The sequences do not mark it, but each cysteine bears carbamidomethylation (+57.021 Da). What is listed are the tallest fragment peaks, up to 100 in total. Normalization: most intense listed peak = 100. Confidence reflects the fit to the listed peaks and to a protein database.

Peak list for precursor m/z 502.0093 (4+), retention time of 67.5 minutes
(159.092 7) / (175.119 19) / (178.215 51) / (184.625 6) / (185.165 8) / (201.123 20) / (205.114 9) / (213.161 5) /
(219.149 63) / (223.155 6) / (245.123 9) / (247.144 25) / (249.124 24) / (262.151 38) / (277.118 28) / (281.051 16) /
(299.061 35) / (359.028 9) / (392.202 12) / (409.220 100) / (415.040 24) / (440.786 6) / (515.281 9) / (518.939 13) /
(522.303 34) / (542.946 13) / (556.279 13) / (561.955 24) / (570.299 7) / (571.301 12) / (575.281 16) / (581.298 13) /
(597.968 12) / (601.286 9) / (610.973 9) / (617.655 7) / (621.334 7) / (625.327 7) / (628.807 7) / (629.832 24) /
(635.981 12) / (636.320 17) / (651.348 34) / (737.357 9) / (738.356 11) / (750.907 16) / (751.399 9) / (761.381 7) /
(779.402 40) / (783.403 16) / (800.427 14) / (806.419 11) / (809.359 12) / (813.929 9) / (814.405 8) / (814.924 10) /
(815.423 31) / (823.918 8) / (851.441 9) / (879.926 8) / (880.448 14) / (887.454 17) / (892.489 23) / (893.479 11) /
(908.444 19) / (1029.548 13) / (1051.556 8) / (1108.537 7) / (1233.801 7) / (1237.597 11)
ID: VFEEK(gg)TQHLQELFSR
Match probability: 0.99
Alternatives: none found
Modifications: a diglycine remnant of ubiquitin on K5
Intensity explained: 51%
Cleavages seen: 13 of 14
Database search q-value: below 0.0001
Source protein: Probable ATP-dependent RNA helicase DDX20 (DDX20, Q9UHI6)
Taxon: Homo sapiens
Order not shown by the fragments: T6-Q7
Interpreted peaks:
175.119 → y1
205.114 → y3 2+
219.149 → a2
245.123 → y2-NH3
247.144 → b2
249.124 → int FE-CO
262.151 → y2
277.118 → int FE
409.220 → y3
515.281 → y8 2+
522.303 → y4
570.299 → y9-H2O 2+
610.973 → b14 3+
629.832 → y10 2+
635.981 → y14 3+
636.320 → y14 3+ isotope
651.348 → y5
750.907 → y11 2+
779.402 → y6
806.419 → y12-H2O 2+
815.423 → y12 2+
892.489 → y7
1029.548 → y8

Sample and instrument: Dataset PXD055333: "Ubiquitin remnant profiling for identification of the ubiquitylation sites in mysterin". Material from Homo sapiens was analysed. Sample details: strain: HEK293T; material: cells; genotype: mysterin RZ finger mutant (H4509A) overexpression; extract: K-ε-GG ubiquitin remnant peptide enrichment. The digesting enzyme was trypsin. The instrument in this experiment was Orbitrap Fusion Lumos; ions were fragmented by HCD.